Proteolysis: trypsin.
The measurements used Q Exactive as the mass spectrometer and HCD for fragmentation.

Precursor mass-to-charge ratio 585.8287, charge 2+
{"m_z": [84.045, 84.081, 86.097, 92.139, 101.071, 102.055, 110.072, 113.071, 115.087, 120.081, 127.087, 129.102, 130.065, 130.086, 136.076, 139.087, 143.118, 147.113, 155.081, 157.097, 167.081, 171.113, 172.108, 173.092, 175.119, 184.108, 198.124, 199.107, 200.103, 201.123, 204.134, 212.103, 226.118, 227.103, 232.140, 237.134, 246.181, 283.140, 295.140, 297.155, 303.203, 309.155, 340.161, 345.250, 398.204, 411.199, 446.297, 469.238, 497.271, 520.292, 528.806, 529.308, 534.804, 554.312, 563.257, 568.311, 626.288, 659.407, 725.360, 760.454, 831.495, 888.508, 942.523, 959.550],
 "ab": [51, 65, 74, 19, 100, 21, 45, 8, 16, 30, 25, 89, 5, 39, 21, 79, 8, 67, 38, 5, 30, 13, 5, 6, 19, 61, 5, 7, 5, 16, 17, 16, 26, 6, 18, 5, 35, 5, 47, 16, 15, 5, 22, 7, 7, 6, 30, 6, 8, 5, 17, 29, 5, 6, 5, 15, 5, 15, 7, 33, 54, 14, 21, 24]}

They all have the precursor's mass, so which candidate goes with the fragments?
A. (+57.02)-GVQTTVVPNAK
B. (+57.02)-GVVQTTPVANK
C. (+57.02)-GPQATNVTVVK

Pick C, (+57.02)-GPQATNVTVVK. Matched b and y fragment ions: 2 for A, 2 for B and 14 for C.

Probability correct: 85%
Fragment ions: {"84.045": "Q-17 immonium", "84.081": "K-17 immonium", "101.071": "Q immonium", "129.102": "y1-18", "130.086": "y1-17", "147.113": "y1", "184.108": "a2", "212.103": "b2", "246.181": "y2", "297.155": "int(PQA)", "340.161": "b3", "345.250": "y3", "398.204": "int(PQAT)", "411.199": "b4", "446.297": "y4", "520.292": "y10-17(2+)", "528.806": "y10(2+)", "626.288": "b6", "659.407": "y6", "725.360": "b7", "760.454": "y7", "831.495": "y8", "942.523": "y9-17", "959.550": "y9"}